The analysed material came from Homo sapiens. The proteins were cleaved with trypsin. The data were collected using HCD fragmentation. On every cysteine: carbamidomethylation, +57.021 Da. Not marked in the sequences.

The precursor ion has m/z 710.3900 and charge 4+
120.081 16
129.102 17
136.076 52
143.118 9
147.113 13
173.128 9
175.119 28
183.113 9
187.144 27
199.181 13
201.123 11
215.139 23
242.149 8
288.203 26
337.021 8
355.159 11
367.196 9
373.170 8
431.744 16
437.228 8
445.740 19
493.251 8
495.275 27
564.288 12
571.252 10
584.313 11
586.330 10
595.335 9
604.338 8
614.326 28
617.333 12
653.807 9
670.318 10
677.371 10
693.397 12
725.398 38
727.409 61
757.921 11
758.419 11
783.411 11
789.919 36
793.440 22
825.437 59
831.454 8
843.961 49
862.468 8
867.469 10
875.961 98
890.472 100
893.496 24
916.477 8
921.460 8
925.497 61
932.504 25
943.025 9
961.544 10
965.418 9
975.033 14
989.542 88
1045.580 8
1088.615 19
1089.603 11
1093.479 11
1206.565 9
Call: NTRLEIYVVTAEGLRPVKEVGM(ox)YGK
Conf.: 90%
Modifications: oxidation on M22 | Calculated mass: 2837.5109 Da | Precursor error: +7.0 ppm | Neutral mass: 2837.531 Da | Residues the ladder does not order: N1-E5, G13-E19, G21-M22, Y23-G24
Matched peaks: 129.102 y1-H2O; 136.076 imm(Y); 147.113 y1; 173.128 int VT-CO; 183.113 int VT-H2O; 201.123 int VT; 367.196 y3; 437.228 b7-NH3++; 445.740 b7++; 495.275 b8++; 571.252 y5; 584.313 y16+++; 586.330 b10-H2O++; 595.335 b10++; 614.326 b5; 617.333 y17+++; 670.318 y6; 693.397 y13-CH4SO++; 725.398 y13++; 727.409 b6; 757.921 y14-CH4SO++; 758.419 y14-CH4SO++ M+1; 789.919 y14++; 793.440 y15-CH4SO++; 825.437 y15++; 843.961 y16-CH4SO++; 875.961 y16++; 890.472 b7; 893.496 y17-CH4SO++; 925.497 y17++; 943.025 y18-CH4SO++; 961.544 a8; 975.033 y18++; 989.542 b8; 1088.615 b9